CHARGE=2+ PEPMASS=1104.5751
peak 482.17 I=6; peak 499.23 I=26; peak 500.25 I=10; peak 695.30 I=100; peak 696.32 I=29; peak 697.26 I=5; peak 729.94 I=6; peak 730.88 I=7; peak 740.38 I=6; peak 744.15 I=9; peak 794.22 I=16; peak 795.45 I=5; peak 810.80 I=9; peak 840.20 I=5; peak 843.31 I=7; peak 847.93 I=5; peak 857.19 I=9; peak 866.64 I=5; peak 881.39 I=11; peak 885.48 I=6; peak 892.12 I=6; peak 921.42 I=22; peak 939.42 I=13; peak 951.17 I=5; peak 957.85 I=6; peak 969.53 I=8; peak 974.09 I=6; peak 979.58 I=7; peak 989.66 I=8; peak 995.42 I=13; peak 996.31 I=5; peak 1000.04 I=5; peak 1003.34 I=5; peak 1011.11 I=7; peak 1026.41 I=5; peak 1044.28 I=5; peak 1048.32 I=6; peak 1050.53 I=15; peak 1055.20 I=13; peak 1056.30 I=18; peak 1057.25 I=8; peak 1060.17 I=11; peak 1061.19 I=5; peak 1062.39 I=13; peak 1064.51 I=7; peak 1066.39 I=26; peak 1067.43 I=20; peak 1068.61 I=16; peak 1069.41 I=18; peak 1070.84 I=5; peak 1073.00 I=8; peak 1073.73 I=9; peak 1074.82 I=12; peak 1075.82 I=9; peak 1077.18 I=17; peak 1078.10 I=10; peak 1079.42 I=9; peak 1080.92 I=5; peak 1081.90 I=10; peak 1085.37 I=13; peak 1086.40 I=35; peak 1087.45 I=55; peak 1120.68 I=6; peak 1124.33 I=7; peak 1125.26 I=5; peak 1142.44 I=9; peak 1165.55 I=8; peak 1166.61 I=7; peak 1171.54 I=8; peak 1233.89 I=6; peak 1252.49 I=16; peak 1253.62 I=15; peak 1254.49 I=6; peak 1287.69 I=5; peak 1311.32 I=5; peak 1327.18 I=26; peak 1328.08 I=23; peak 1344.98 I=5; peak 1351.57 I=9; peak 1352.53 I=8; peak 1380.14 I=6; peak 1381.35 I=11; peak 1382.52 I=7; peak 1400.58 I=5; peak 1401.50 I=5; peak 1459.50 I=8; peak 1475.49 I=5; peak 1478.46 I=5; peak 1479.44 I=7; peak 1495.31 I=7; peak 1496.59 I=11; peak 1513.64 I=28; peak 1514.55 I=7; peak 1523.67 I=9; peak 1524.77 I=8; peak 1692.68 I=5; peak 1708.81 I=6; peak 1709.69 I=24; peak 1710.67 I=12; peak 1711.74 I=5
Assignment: APTMVANGDVSVANSVPVPVAGR
Chance of being right: 99%
Matched intensity: 40%
Backbone bonds with an ion: 11 of 22
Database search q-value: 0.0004
Measured neutral mass: 2207.136 Da
Order taken from the database: A1-V5, A6-N7, G8-D9, P17-V18, P19-R23
Matched peaks: 499.23 y5+, 695.30 y7+, 696.32 y7+ isotope, 794.22 y8+, 840.20 b9-NH3+, 857.19 b9+, 881.39 y9+, 939.42 b10-NH3+, 995.42 y10+, 996.31 y10+ isotope, 1026.41 b11-NH3+, 1066.39 y11+, 1067.43 y11+ isotope, 1124.33 b12-H2O+, 1142.44 b12+, 1165.55 y12+, 1252.49 y13+, 1253.62 y13+ isotope, 1351.57 y14+, 1352.53 y14+ isotope, 1496.59 b16-NH3+, 1513.64 b16+, 1514.55 b16+ isotope, 1523.67 y16+, 1524.77 y16+ isotope, 1692.68 b18-NH3+, 1708.81 y18+, 1709.69 b18+, 1710.67 b18+ isotope

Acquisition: Digest: trypsin. Fragmentation was carried out by CID. The fragment scans are low resolution (about ±0.5 m/z).